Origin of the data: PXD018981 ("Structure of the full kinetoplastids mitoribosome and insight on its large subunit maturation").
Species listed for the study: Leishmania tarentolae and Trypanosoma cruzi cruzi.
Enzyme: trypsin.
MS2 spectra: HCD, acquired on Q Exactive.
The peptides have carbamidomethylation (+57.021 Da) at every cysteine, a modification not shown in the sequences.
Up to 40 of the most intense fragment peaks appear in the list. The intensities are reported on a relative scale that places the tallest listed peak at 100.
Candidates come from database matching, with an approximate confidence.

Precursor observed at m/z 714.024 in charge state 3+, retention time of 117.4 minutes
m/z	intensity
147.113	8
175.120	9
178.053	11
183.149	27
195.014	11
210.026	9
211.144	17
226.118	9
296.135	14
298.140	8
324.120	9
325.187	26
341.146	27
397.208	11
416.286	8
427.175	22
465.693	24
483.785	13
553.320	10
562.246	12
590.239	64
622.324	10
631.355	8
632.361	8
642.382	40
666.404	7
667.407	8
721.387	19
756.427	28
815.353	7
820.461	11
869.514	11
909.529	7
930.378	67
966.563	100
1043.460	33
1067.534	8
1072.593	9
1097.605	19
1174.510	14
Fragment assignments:
- y1, 147.113
- internal PL-CO, 183.149
- internal PL, 211.144
- internal PQ, 226.118
- b3, 296.135
- internal PEA, 298.140
- internal PLN, 325.187
- internal PQD, 341.146
- internal PEAV, 397.208
- y4, 416.286
- b4, 427.175
- b8²⁺, 465.693
- y9²⁺, 483.785
- a5, 562.246
- b5, 590.239
- internal PLNPEA, 622.324
- y6, 642.382
- y7, 756.427
- b7, 815.353
- y8, 869.514
- b8, 930.378
- y9, 966.563
- b9, 1043.460
- y10, 1097.605
- b10, 1174.510
Possible identities:
1. TGHMYPQDIMPLNPEAVVK 99%
Monoisotopic mass: 2139.0493 Da; Share of listed intensity explained: 81%; Bond coverage: 12 of 18; Precursor neutral mass: 2139.050 Da; Order not fixed by the main ion series: T1-H3, P6-Q7, P14-E15, A16-V18